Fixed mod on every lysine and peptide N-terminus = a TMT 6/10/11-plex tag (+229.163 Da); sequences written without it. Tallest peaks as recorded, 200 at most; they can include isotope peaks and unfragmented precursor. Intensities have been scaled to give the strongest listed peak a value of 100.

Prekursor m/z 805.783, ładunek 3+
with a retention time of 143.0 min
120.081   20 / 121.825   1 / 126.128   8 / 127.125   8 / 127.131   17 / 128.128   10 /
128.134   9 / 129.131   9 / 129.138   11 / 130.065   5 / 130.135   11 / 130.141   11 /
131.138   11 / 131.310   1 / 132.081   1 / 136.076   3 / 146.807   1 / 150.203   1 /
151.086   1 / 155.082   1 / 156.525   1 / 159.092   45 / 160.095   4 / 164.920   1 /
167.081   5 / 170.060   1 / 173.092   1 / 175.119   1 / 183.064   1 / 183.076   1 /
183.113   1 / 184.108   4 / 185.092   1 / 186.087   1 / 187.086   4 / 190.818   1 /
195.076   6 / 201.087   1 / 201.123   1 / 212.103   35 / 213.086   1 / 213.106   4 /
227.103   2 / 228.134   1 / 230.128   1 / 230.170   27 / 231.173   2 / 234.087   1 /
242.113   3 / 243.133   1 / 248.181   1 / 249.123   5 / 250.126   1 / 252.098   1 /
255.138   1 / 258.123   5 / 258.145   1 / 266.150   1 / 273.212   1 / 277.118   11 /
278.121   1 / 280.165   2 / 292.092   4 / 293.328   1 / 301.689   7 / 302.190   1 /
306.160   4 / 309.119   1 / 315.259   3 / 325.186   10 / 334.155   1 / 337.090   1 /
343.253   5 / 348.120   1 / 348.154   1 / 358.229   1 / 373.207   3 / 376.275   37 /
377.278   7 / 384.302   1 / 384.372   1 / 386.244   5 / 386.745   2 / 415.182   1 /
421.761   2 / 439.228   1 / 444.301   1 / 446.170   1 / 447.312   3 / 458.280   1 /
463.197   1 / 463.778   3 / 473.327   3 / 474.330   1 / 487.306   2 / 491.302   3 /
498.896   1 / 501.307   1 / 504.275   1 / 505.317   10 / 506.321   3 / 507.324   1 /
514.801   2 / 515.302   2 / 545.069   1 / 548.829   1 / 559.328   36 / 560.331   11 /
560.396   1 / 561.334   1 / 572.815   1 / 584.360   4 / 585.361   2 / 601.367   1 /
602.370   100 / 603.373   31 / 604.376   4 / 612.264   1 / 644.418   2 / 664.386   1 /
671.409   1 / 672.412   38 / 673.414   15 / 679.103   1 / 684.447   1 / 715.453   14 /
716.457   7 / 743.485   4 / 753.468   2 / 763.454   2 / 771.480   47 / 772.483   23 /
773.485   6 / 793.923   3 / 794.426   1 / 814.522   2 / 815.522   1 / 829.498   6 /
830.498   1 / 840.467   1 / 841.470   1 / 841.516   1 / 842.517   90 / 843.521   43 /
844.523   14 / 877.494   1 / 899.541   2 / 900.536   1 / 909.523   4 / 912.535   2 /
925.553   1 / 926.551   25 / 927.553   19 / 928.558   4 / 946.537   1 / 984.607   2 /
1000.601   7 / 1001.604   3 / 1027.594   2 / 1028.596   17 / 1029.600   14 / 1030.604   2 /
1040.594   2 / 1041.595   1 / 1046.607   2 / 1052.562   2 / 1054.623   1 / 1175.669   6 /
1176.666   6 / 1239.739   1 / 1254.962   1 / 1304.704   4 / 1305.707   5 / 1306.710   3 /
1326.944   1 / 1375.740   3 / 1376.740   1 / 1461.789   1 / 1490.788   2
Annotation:
ion	m/z
immonium F	120.081
reporter ion	126.128
reporter ion	127.125
reporter ion	127.131
reporter ion	128.128
reporter ion	128.134
reporter ion	129.131
reporter ion	129.138
reporter ion	130.135
reporter ion	130.141
reporter ion	131.138
immonium W	159.092
immonium W M+1	160.095
internal EA-28	173.092
internal EA-18	183.076
internal NP-28	184.108
internal AN	186.087
internal EA	201.087
internal NP	212.103
internal NP M+1	213.106
internal PE	227.103
internal NL	228.134
internal AW-28	230.128
cleaved tag	230.170
cleaved tag M+1	231.173
internal FE-28	249.123
internal FE-28 M+1	250.126
internal AW	258.123
internal FE	277.118
internal FE M+1	278.121
y3^2	301.689
y3^2 M+1	302.190
internal WF-28	306.160
a1	315.259
internal PNL	325.186
internal WF	334.155
b1	343.253
internal FEA	348.154
y4^2	358.229
y1	376.275
y1 M+1	377.278
internal NPNL	439.228
b2	444.301
internal WFE	463.197
y6^2	463.778
y2-18	487.306
y2	505.317
y2 M+1	506.321
y2 M+2	507.324
b3	559.328
b3 M+1	560.331
b3 M+2	561.334
y3-18	584.360
y3-18 M+1	585.361
y3	602.370
y3 M+1	603.373
y3 M+2	604.376
a4	644.418
b4	672.412
b4 M+1	673.414
y4	715.453
y4 M+1	716.457
a5	743.485
b5-18	753.468
b5	771.480
b5 M+1	772.483
b5 M+2	773.485
a6	814.522
a6 M+1	815.522
y5	829.498
y5 M+1	830.498
b6	842.517
b6 M+1	843.521
b6 M+2	844.523
y6-17	909.523
y6	926.551
y6 M+1	927.553
y6 M+2	928.558
a7	1000.601
a7 M+1	1001.604
b7	1028.596
b7 M+1	1029.600
b7 M+2	1030.604
y7	1040.594
y7 M+1	1041.595
b8	1175.669
b8 M+1	1176.666
b9	1304.704
b9 M+1	1305.707
b9 M+2	1306.710
b10	1375.740
b10 M+1	1376.740
Proposed peptides:
  LTDLVAWFEANPNLPEK (confidence 99%)
PTMs: only the fixed ones; Backbone bonds with an ion: 16 of 16; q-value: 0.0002; Measured neutral mass: 2414.327 Da; Order not shown by the fragments: none

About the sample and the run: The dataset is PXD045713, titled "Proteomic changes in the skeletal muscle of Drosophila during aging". Material from Drosophila melanogaster was analysed. Sample conditions: run type: fraction series; strain: w1118; material: thorax (skeletal muscle), male; mixed conditions: age 1 week and 8 weeks; fraction: 9. Digestion: trypsin. Mass spectrometer Orbitrap Fusion, fragmentation HCD.